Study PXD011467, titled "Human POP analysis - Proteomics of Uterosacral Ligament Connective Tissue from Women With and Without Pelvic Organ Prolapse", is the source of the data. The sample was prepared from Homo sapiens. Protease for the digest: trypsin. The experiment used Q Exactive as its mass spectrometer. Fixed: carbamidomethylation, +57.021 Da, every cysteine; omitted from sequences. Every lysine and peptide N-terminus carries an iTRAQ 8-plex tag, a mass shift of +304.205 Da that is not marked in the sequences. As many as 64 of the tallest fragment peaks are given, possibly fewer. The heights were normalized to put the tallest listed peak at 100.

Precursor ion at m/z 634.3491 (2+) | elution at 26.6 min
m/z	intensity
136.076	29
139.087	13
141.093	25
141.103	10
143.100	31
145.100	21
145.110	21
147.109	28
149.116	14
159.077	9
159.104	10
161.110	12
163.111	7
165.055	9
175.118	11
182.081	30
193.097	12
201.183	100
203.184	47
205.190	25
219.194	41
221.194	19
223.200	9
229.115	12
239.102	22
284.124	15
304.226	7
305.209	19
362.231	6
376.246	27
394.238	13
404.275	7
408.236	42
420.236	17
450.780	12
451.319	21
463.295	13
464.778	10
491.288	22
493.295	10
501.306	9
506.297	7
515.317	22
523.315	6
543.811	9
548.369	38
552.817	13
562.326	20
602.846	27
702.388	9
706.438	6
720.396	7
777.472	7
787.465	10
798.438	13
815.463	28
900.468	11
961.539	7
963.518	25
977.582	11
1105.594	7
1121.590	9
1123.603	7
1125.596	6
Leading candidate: ARPGEITGY
ID confidence: 98%
Close rivals: nothing close
Chemical formula: C49[13C]7H90N15[15N]O17
Theoretical neutral mass: 1266.6875 Da
Precursor error: -3.0 ppm
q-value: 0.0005
From protein: Myeloid-associated differentiation marker (MYADM, Q96S97)
Protein positions: 160-168
Matched peaks: 136.076 [Imm-Y] | 182.081 [y1] | 239.102 [y2] | 284.124 [internal PGE] | 305.209 [intact tag] | 376.246 [b1] | 408.236 [b5++] | 464.778 [b6++] | 506.297 [b7-H2O++] | 515.317 [b2-NH3] | 543.811 [b8++] | 787.465 [a5] | 798.438 [b5-NH3] | 815.463 [b5]